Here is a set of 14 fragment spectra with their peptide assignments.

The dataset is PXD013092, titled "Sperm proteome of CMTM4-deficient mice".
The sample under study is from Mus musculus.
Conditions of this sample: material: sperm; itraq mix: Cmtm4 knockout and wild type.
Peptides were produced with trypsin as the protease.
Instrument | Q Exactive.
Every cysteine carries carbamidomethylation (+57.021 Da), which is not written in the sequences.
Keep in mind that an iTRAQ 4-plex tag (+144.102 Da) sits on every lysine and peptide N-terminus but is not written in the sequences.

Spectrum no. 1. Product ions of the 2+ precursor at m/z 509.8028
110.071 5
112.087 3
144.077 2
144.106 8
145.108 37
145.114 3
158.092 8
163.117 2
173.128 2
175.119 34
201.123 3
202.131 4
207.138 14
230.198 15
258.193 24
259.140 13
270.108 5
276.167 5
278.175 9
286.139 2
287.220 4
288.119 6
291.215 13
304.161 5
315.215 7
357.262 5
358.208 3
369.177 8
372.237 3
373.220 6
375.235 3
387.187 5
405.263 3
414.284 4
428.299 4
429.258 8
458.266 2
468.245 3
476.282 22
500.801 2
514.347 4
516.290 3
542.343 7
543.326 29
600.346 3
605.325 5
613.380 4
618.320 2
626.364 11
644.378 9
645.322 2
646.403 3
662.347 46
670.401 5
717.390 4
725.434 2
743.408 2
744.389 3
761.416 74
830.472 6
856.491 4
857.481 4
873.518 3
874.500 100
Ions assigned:
ion	m/z
y1 +R	175.119
y2 +T	276.167
y3 +V	375.235
y4 +T	476.282
y5 +E	605.325
y6 +G	662.347
y7 +V	761.416
b1 +L	258.193
b2 +V	357.262
b3 +G	414.284
b4 +E	543.326
b5 +T	644.378
y1-NH3	158.092
y2-NH3	259.140
y3-NH3	358.208
y6-NH3	645.322
y7-H2O	743.408
y7-NH3	744.389
b5-H2O	626.364
b6-H2O	725.434
a1	230.198
precursor-H2O^2	500.801
internal-TV-CO	173.128
internal-TV	201.123
internal-GET-H2O	270.108
internal-VGE	286.139
internal-GET	288.119
internal-VGET	387.187
immonium R-NH3	112.087
tag ion	145.108
Candidate sequences:
- LVGETVTR [0.99]
Error: -2.9 ppm | Share of listed intensity explained: 59% | Taxon: Mus musculus | Neutral mass: 1017.591 Da | Order not shown by the fragments: none

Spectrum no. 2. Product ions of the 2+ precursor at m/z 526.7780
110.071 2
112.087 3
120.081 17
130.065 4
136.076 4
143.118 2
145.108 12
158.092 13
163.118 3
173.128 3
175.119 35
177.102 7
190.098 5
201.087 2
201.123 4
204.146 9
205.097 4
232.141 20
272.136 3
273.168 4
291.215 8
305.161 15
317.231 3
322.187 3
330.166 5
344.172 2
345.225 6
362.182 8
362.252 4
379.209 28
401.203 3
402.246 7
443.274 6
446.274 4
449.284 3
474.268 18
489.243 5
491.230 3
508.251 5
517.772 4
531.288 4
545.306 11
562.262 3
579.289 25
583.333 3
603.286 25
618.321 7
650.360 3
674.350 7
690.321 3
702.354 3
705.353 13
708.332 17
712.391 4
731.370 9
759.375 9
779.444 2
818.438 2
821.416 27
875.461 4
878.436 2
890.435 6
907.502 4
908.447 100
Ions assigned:
ion	m/z
y1 +R	175.119
y2 +F	322.187
y3 +G	379.209
y4 +E	508.251
y5 +A	579.289
y6 +E	708.332
y7 +L	821.416
b1 +S	232.141
b2 +L	345.225
b3 +E	474.268
b4 +A	545.306
b5 +E	674.350
b6 +G	731.370
b7 +F	878.436
y1-NH3	158.092
y2-NH3	305.161
y3-NH3	362.182
y4-NH3	491.230
y5-NH3	562.262
y6-H2O	690.321
a1	204.146
a2	317.231
a3	446.274
precursor-H2O^2	517.772
internal-GF-CO	177.102
internal-EA	201.087
internal-GF	205.097
immonium R-NH3	112.087
immonium F	120.081
tag ion	145.108
Candidate sequences:
- SLEAEGFR [0.99]
Error: -0.5 ppm | Share of listed intensity explained: 55% | Taxon: Mus musculus | Neutral mass: 1051.541 Da | Order not shown by the fragments: none

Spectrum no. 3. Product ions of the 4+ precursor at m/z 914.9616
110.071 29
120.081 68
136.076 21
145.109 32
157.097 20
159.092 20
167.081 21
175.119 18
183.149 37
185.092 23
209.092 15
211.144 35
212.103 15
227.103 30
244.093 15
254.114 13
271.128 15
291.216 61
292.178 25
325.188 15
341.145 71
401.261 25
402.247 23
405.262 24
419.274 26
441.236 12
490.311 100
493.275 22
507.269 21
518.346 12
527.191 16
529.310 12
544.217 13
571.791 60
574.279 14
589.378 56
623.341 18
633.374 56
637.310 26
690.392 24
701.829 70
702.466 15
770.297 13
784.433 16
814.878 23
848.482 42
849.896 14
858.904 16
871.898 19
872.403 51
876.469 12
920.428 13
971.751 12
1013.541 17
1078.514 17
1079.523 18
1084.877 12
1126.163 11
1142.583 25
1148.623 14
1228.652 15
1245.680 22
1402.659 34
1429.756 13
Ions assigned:
ion	m/z
y1 +K	291.216
y2 +Q	419.274
y3 +A	490.311
y4 +V	589.378
y5 +L	702.466
y9	1148.623
y10 +P	1245.680
y10^2	623.341
y12 +PS	1429.756
b1 +F	292.178
b2 +I	405.262
b3 +L	518.346
b4 +D	633.374
b5 +G	690.392
b6 +W	876.469
b7 +H	1013.541
b7^2	507.269
b8 +E	1142.583
b8^2	571.791
b9^2 +M	637.310
b10 +E	1402.659
b10^2	701.829
b12^2 +PE	814.878
b13^2 +N	871.898
b14^2 +P	920.428
y2-H2O	401.261
y2-NH3	402.247
y10-NH3	1228.652
a6	848.482
internal-PS-CO	157.097
internal-PS-H2O	167.081
internal-PL-CO	183.149
internal-PS	185.092
internal-EP-H2O	209.092
internal-PL	211.144
internal-NP	212.103
internal-EP	227.103
internal-EN	244.093
internal-NPL	325.188
internal-PEN	341.145
internal-HEME	527.191
internal-PSMNN	544.217
immonium H	110.071
immonium F	120.081
immonium W	159.092
tag ion	145.109
Candidate sequences:
- FILDGWHEMEPENPLFQPSPSMNNLVAQK [0.99]
Error: +3.4 ppm | Share of listed intensity explained: 82% | Taxon: Mus musculus | Neutral mass: 3655.817 Da | Order not shown by the fragments: P11-E12, L15-Q17, P18-S19, S21-N24

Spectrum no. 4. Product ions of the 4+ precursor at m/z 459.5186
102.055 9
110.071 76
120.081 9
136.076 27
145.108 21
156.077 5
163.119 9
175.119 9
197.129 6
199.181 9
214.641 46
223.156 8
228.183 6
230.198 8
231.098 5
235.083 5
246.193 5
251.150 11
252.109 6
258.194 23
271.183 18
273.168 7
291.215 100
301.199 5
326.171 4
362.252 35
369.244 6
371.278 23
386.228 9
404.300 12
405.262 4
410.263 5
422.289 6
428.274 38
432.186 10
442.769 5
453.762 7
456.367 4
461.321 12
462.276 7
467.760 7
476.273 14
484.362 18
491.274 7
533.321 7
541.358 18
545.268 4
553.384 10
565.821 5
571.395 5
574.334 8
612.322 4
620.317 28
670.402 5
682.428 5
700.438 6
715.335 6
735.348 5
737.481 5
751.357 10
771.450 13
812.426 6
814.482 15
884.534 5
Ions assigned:
ion	m/z
y1 +K	291.215
y2 +H	428.274
y2^2	214.641
y3 +L	541.358
y3^2	271.183
y4 +E	670.402
y5 +T	771.450
y5^2	386.228
y6 +L	884.534
y6^2	442.769
b1 +L	258.194
b2 +I	371.278
b3 +L	484.362
b4 +S	571.395
b5 +E	700.438
b6 +N	814.482
b7^2 +H	476.273
y2-H2O	410.263
b4-H2O	553.384
b5-H2O	682.428
b7-NH3^2	467.760
b9-H2O^2	574.334
a1	230.198
a3	456.367
internal-HL-CO	223.156
internal-TE	231.098
internal-HL	251.150
internal-NH	252.109
immonium E	102.055
immonium H	110.071
tag ion	145.108
Candidate sequences:
- LILSENHLTELHK [0.99]
Error: -5.6 ppm | Share of listed intensity explained: 65% | Taxon: Mus musculus | Neutral mass: 1834.045 Da | Order not shown by the fragments: none

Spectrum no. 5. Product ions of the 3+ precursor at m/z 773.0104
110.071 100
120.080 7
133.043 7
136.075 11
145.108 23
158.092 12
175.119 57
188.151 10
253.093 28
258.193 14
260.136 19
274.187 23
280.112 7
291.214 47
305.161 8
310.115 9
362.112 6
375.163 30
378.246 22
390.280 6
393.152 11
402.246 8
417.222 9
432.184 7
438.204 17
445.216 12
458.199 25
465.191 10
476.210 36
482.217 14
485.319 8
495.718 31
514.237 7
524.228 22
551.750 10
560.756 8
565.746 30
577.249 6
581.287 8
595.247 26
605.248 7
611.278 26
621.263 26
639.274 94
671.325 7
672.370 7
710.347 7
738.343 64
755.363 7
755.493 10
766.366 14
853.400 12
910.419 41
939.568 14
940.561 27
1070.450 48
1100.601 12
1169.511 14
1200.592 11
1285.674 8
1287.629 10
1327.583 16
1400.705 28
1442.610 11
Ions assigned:
ion	m/z
y1 +R	175.119
y3 +CF	482.217
y4 +V	581.287
y6 +GQ	766.366
y7 +S	853.400
y8 +G	910.419
y9 +C	1070.450
y10 +V	1169.511
y12 +GT	1327.583
y13 +D	1442.610
b1 +D	260.136
b2 +D	375.163
b3 +T	476.210
b4 +Y	639.274
b5 +V	738.343
b6^2 +H	438.204
b7^2 +D	495.718
b8^2 +G	524.228
y1-NH3	158.092
y2-NH3	305.161
y3-NH3	465.191
b3-H2O	458.199
b4-H2O	621.263
b9-H2O^2	565.746
a4	611.278
a5	710.347
internal-HD	253.093
internal-HDG	310.115
internal-CGSG	362.112
immonium H	110.071
immonium F	120.080
immonium C(cam)	133.043
immonium Y	136.075
tag ion	145.108
Candidate sequences:
- DDTYVHDGTVCGSGQVCFR [0.99]
Error: +3.1 ppm | Share of listed intensity explained: 69% | Taxon: Mus musculus | Neutral mass: 2316.009 Da | Order not shown by the fragments: G14-Q15, C17-F18

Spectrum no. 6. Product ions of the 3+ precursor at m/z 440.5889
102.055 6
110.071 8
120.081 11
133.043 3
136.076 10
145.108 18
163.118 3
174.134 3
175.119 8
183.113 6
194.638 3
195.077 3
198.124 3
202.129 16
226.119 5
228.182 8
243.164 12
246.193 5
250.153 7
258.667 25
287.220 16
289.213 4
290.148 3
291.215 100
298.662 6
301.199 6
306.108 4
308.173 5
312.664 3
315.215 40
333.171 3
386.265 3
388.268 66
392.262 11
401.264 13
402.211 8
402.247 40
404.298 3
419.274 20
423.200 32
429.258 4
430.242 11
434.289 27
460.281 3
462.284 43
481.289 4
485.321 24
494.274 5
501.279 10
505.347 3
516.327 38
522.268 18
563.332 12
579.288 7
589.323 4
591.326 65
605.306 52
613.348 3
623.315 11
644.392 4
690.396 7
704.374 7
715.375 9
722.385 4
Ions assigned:
ion	m/z
y1 +K	291.215
y2 +Q	419.274
y3 +P	516.327
y3^2	258.667
b1 +G	202.129
b2 +L	315.215
b3 +F	462.284
b4 +E	591.326
b5 +V	690.396
y2-H2O	401.264
y2-NH3	402.247
y3-NH3^2	250.153
y4-NH3	613.348
y7-H2O^2	494.274
a1	174.134
a2	287.220
a3	434.289
a4	563.332
internal-PQ-CO	198.124
internal-PQ	226.119
immonium E	102.055
immonium F	120.081
tag ion	145.108
Candidate sequences:
- GLFEVNPQK [0.99]
Error: -3.0 ppm | Share of listed intensity explained: 57% | Taxon: Mus musculus | Neutral mass: 1318.745 Da | Order not shown by the fragments: none

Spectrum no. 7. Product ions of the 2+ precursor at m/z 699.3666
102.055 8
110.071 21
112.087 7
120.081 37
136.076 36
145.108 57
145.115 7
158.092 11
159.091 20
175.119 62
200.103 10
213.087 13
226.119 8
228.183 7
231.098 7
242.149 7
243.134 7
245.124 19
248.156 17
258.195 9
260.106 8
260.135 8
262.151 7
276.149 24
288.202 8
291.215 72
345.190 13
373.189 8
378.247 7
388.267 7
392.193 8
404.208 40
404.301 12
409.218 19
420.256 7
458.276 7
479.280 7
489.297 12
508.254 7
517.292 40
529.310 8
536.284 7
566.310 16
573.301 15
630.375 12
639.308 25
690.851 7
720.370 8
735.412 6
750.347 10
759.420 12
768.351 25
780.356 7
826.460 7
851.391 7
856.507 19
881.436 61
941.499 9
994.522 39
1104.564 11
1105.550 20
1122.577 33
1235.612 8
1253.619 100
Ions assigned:
ion	m/z
y1 +R	175.119
y2 +S	262.151
y3 +F	409.218
y5 +TE	639.308
y6 +E	768.351
y7 +L	881.436
y8 +L	994.522
y9 +Q	1122.577
b1 +M	276.149
b2 +Q	404.208
b3 +L	517.292
b4 +L	630.375
b5 +E	759.420
y1-NH3	158.092
y2-NH3	245.124
y3-NH3	392.193
y6-H2O	750.347
y9-H2O	1104.564
y9-NH3	1105.550
a1	248.156
a3	489.297
precursor-NH3^2	690.851
internal-ET-H2O	213.087
internal-ET	231.098
internal-QL	242.149
internal-LE	243.134
immonium E	102.055
immonium R-NH3	112.087
immonium F	120.081
tag ion	145.108
Candidate sequences:
- MQLLETEFSR [0.99]
Error: +3.2 ppm | Share of listed intensity explained: 57% | Taxon: Mus musculus | Neutral mass: 1396.719 Da | Order not shown by the fragments: T6-E7

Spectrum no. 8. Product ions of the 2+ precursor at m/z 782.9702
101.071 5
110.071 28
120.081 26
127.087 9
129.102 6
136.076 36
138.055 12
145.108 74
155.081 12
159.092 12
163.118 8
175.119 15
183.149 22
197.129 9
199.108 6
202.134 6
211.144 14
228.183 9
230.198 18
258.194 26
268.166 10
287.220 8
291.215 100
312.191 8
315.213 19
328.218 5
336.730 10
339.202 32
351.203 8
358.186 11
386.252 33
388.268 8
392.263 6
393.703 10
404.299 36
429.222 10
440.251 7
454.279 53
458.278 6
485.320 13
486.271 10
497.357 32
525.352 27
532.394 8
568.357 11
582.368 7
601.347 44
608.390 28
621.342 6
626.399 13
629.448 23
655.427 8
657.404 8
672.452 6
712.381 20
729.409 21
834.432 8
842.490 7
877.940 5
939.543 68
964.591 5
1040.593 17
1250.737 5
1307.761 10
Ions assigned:
ion	m/z
y1 +K	291.215
y2 +Y	454.279
y3 +F	601.347
y4 +Q	729.409
y5 +L	842.490
y6 +P	939.543
y7 +T	1040.593
y9 +PI	1250.737
y10 +G	1307.761
b1 +I	258.194
b2 +G	315.213
b4 +PI	525.352
b5 +T	626.399
b8 +PLQ	964.591
y4-NH3	712.381
b5-H2O	608.390
a1	230.198
a2	287.220
a4	497.357
internal-GP-CO	127.087
internal-GP	155.081
internal-PI-CO	183.149
internal-TP	199.108
internal-PI	211.144
internal-GPI	268.166
internal-PIT	312.191
internal-PLQ	339.202
internal-TPLQ	440.251
internal-PLQF	486.271
immonium Q	101.071
immonium F	120.081
immonium Y	136.076
tag ion	145.108
Candidate sequences:
- IGPITPLQFYK [0.99]
Error: -0.6 ppm | Share of listed intensity explained: 69% | Taxon: Mus musculus | Neutral mass: 1563.926 Da | Order not shown by the fragments: P3-I4

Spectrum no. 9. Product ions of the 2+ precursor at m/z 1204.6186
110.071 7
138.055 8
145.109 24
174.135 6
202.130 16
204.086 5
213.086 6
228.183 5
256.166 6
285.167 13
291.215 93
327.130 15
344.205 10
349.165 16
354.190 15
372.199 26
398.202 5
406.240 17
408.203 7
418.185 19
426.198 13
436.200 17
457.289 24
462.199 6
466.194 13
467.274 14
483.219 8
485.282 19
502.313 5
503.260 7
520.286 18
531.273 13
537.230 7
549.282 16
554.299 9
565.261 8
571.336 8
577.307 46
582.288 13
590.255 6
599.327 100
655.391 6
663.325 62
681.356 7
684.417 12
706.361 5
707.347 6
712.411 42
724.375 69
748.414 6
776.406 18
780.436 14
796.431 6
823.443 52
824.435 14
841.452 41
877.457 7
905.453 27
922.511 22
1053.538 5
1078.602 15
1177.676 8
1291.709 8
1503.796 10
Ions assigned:
ion	m/z
y1 +K	291.215
y2 +D	406.240
y3 +N	520.286
y4 +G	577.307
y5 +F	724.375
y6 +V	823.443
y7 +V	922.511
y9 +GV	1078.602
y10 +V	1177.676
y11 +N	1291.709
y13 +PD	1503.796
b1 +G	202.130
b2 +M[Oxidation]	349.165
b3 +S	436.200
b4 +L	549.282
b5 +N	663.325
b6 +L	776.406
b7 +E	905.453
y3-NH3	503.260
y5-H2O	706.361
y5-NH3	707.347
b2-CH4SO	285.167
b3-CH4SO	372.199
b3-H2O	418.185
b4-CH4SO	485.282
b4-H2O	531.273
b5-CH4SO	599.327
b6-CH4SO	712.411
b7-CH4SO	841.452
b9-CH4SO	1053.538
a1	174.135
a3	408.203
a6	748.414
a7	877.457
internal-PD	213.086
internal-VGV	256.166
internal-PDN	327.130
internal-PDNV	426.198
internal-M[Oxidation]SLN	462.199
internal-PDNVG	483.219
internal-PDNVGV	582.288
tag ion	145.109
Candidate sequences:
- GM[Oxidation]SLNLEPDNVGVVVFGNDK [0.99]
Error: -2.9 ppm | Share of listed intensity explained: 82% | Taxon: Mus musculus | Neutral mass: 2407.223 Da | Order not shown by the fragments: P8-D9, G12-V13

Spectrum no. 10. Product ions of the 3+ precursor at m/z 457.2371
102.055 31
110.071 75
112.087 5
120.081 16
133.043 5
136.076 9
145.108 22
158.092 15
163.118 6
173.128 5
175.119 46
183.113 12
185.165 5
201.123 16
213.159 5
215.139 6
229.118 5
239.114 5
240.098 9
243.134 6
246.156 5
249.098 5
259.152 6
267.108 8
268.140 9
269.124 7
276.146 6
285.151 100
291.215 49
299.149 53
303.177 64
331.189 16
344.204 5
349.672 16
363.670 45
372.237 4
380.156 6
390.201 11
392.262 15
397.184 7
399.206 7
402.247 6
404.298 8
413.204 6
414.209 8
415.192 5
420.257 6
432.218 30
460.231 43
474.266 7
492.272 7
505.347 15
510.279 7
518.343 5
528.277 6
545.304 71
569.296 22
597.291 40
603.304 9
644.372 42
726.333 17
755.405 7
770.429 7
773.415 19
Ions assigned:
ion	m/z
y1 +R	175.119
y2 +Q	303.177
y3 +E	432.218
y4 +L	545.304
y5 +V	644.372
y6 +E	773.415
b1 +W	331.189
b2 +E	460.231
b3 +H	597.291
b3^2	299.149
b4 +E	726.333
b4^2	363.670
b5^2 +V	413.204
y1-NH3	158.092
y3-H2O	414.209
y3-NH3	415.192
y4-NH3	528.277
y6-H2O	755.405
a3	569.296
internal-VL-CO	185.165
internal-EV-CO	201.123
internal-VL	213.159
internal-LE-CO	215.139
internal-EV	229.118
internal-EH-CO	239.114
internal-LE	243.134
internal-EH-H2O	249.098
internal-EH	267.108
immonium E	102.055
immonium H	110.071
immonium R-NH3	112.087
tag ion	145.108
Candidate sequences:
- WEHEVLEQR [0.99]
Error: -1.0 ppm | Share of listed intensity explained: 66% | Taxon: Mus musculus | Neutral mass: 1368.689 Da | Order not shown by the fragments: none

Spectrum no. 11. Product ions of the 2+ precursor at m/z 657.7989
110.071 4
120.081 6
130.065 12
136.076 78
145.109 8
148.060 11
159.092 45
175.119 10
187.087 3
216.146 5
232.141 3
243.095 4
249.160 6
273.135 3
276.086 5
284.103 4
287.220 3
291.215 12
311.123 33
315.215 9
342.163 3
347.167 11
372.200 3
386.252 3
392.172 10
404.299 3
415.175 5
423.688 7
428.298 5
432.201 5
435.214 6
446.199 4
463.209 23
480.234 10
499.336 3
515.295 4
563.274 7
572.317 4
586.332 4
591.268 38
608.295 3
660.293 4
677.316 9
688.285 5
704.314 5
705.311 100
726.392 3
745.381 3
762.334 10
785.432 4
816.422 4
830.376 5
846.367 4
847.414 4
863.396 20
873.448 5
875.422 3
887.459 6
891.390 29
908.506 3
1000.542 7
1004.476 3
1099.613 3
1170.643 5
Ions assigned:
ion	m/z
y1 +E	148.060
y2 +Y	311.123
b1 +S	232.141
b2 +C	392.172
b3 +A	463.209
b4 +Q	591.268
b5 +N	705.311
b6 +W	891.390
b7 +I	1004.476
b5-NH3	688.285
a3	435.214
a4	563.274
a5	677.316
a6	863.396
immonium Y	136.076
immonium W	159.092
tag ion	145.109
Candidate sequences:
- SCAQNWIYE [0.99]
Error: +0.0 ppm | Share of listed intensity explained: 64% | Taxon: Mus musculus | Neutral mass: 1313.583 Da | Order not shown by the fragments: none

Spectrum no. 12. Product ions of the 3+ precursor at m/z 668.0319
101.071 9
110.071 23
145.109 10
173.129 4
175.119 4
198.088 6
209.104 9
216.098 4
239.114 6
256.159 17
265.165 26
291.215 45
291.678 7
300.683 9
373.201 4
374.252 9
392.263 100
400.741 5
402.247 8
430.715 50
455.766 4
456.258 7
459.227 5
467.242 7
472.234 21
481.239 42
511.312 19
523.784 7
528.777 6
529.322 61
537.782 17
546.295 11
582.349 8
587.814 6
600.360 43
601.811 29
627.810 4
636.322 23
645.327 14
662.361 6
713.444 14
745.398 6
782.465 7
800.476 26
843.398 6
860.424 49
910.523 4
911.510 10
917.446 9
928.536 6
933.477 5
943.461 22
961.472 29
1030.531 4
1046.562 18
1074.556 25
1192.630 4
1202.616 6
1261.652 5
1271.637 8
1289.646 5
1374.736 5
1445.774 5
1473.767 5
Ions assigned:
ion	m/z
y1 +K	291.215
y2 +T	392.263
y4 +AH	600.360
y4^2	300.683
y5 +L	713.444
y6 +S	800.476
y6^2	400.741
y7 +Q	928.536
b3 +LRD	529.322
b3^2	265.165
b5 +SE	745.398
b5^2	373.201
b6 +D	860.424
b6^2	430.715
b7 +T	961.472
b7^2	481.239
b8 +L	1074.556
b8^2	537.782
b9 +Q	1202.616
b9^2	601.811
b10 +S	1289.646
b10^2	645.327
b12 +LA	1473.767
y2-H2O	374.252
y4-H2O	582.349
y4-H2O^2	291.678
y6-H2O	782.465
y7-H2O	910.523
y7-NH3	911.510
y7-H2O^2	455.766
y7-NH3^2	456.258
b3-H2O	511.312
b3-H2O^2	256.159
b6-NH3	843.398
b7-H2O	943.461
b7-H2O^2	472.234
b8-H2O^2	528.777
b10-H2O	1271.637
b10-H2O^2	636.322
a7	933.477
a8	1046.562
a10	1261.652
a12	1445.774
precursor-NH3^3	662.361
internal-QS-H2O	198.088
internal-AH	209.104
internal-QS	216.098
internal-HT	239.114
immonium Q	101.071
immonium H	110.071
tag ion	145.109
Candidate sequences:
- LRDSEDTLQSLAHTK [0.99]
Error: +0.2 ppm | Share of listed intensity explained: 92% | Taxon: Mus musculus | Neutral mass: 2001.074 Da | Order not shown by the fragments: L1-D3, S4-E5

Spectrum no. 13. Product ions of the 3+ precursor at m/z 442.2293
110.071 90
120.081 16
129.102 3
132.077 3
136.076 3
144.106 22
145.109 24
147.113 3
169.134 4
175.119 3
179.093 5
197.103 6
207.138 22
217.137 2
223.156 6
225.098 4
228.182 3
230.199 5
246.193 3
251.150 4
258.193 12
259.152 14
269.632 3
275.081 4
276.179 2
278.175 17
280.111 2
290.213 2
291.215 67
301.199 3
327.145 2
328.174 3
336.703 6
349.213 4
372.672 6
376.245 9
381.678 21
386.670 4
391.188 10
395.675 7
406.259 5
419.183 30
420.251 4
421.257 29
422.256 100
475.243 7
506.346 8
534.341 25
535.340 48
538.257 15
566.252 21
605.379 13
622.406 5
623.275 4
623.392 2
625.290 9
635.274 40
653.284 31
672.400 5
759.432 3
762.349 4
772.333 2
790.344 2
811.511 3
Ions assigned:
ion	m/z
y1 +K	291.215
y2 +M	422.256
y3 +L	535.340
y4 +H	672.400
y4^2	336.703
y5 +S	759.432
b1 +N	259.152
b2 +C	419.183
b3 +F	566.252
b4 +S	653.284
b5 +H	790.344
b5^2	395.675
b4-H2O	635.274
b5-H2O	772.333
b5-H2O^2	386.670
a2	391.188
a3	538.257
a4	625.290
a5	762.349
internal-SH-CO	197.103
internal-HL-CO	223.156
internal-SH	225.098
internal-HL	251.150
immonium H	110.071
immonium F	120.081
tag ion	145.109
Candidate sequences:
- NCFSHLMK [0.99]
Error: -0.8 ppm | Share of listed intensity explained: 67% | Taxon: Mus musculus | Neutral mass: 1323.666 Da | Order not shown by the fragments: none

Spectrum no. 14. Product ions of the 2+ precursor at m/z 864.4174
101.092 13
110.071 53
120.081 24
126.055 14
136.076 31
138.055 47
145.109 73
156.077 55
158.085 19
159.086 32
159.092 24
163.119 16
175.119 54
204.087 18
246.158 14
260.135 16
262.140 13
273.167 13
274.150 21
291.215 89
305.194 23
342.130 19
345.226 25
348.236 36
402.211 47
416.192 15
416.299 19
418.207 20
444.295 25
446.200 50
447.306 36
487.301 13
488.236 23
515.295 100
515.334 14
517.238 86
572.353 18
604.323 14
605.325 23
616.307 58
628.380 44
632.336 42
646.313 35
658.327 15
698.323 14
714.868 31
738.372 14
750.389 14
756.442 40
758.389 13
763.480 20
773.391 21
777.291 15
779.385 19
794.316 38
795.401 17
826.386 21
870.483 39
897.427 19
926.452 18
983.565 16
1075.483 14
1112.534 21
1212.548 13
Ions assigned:
ion	m/z
y1 +K	291.215
y2 +G	348.236
y3 +V	447.306
y6 +GCD	779.385
y7 +F	926.452
y8 +W	1112.534
b1 +D	260.135
b3 +GE	446.200
b4 +A	517.238
b5 +V	616.307
a3	418.207
immonium F	120.081
immonium W	159.092
tag ion	145.109
Candidate sequences:
- DGEAVWFGCDVGK [0.99]
Error: -1.5 ppm | Share of listed intensity explained: 31% | Taxon: Mus musculus | Neutral mass: 1726.820 Da | Order not shown by the fragments: G2-E3, G8-D10